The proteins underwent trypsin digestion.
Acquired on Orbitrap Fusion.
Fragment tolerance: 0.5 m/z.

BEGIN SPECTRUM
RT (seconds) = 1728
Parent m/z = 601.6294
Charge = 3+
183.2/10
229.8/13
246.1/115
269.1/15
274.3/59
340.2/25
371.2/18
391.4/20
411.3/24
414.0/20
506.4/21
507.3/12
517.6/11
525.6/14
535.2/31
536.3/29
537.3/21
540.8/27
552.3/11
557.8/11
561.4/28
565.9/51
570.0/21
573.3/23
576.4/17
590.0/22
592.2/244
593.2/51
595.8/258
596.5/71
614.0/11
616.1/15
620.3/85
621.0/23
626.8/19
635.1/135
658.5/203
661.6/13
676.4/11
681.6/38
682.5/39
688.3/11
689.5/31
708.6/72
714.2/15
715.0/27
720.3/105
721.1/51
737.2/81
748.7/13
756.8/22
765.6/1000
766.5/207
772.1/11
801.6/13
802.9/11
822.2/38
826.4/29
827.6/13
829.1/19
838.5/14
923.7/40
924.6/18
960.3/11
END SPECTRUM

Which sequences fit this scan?
C(cam)LGGFEEAIHISQVDK
ID confidence: 0.99

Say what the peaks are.
y6 (689.5) | y7 (826.4) | y11(2+) (635.1) | y12(2+) (708.6) | y13(2+) (737.2) | y14(2+) (765.6) | y15(2+) (822.2) | b2 (274.3) | b5 (535.2) | a2 (246.1) | parent-18(3+) (595.8) | y7 isotope (827.6)

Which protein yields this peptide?
Butyryl-CoA:acetate CoA-transferase (PTZ04_12760, A0ABT5UTF7), residues 165 to 180; it is shared, with other genes numbering 2.

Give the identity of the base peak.
Peak at m/z 765.6, assigned y14(2+): the last 14 residues (GGFEEAIHISQVDK), charge 2+.